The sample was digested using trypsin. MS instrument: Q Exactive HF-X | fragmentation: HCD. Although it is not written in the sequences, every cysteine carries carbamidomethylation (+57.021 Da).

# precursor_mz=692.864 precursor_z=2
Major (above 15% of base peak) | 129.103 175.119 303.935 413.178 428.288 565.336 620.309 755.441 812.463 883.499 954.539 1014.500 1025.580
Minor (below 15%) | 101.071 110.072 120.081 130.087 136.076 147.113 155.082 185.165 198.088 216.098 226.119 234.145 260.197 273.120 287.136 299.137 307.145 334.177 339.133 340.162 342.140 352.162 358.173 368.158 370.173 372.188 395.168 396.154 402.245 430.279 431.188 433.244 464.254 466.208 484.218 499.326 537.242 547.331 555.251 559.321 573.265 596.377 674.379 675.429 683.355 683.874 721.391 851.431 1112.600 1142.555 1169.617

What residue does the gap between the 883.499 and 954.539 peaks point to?
Observed difference: 71.040. Matching residue: alanine (A). Residue mass: 71.037.

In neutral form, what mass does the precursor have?
It is 1383.713 Da, since (m/z − 1.00728) × 2 gives that value.

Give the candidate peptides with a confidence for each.
GSAGSAAAGPVEAAIR
ID confidence: secure, 99%

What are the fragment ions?
- 155.08: int(GP)
- 175.12: y1
- 198.09: b3-H2O
- 216.10: b3
- 226.12: int(AGP)
- 273.12: b4
- 287.14: int(AGSA)
- 342.14: b5-H2O
- 413.18: b6-H2O
- 430.28: y4
- 431.19: b6
- 433.24: y9-H2O²⁺
- 484.22: b7-H2O
- 555.25: b8-H2O
- 559.32: y5
- 573.27: b8
- 755.44: y7
- 812.46: y8
- 883.50: y9
- 954.54: y10
- 1025.58: y11
- 1112.60: y12
- 1169.62: y13
Probable second peptide in the scan: SGPGAYESGIMVSK/2 at m/z 691.84, with y1 147.11, y2 234.15, b4 299.14, b5 370.17, y4 464.25, y7 721.39